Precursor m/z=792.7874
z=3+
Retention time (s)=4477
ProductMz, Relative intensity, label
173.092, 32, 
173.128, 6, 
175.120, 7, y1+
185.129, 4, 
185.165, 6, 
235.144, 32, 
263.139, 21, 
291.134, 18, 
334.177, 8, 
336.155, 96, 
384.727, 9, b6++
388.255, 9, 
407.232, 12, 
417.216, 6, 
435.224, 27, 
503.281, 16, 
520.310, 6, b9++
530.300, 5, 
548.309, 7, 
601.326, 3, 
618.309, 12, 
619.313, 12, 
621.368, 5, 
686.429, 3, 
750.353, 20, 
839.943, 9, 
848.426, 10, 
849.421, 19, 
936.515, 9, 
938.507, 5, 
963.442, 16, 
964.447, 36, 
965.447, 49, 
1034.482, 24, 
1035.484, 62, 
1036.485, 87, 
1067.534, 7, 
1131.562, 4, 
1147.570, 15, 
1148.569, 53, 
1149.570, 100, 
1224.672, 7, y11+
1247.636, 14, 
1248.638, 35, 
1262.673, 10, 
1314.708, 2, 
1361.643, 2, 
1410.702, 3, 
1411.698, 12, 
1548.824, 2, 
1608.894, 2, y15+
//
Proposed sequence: IRVRQDLASLPAELINQIGNR
Estimated confidence: 0.60
Precursor neutral mass: 2375.340 Da
Probably co-isolated: TAYVLADVMDDQLK (2+, m/z 791.40): b2+ = 173.092, b3+ = 336.155, y3+ = 388.255, b4+ = 435.224, y4+ = 503.281, b5+ = 548.309, y5+ = 618.309, y7+ = 848.426, y8+ = 963.442, y9+ = 1034.482, y10+ = 1147.570

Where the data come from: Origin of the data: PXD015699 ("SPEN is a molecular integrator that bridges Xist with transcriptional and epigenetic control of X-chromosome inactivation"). Sample species: Mus musculus. Sample conditions: material: nuclear extract; extract: GFP-trap immunoprecipitate. The digesting enzyme was trypsin. Precursors were fragmented using HCD; instrument: Q Exactive HF-X.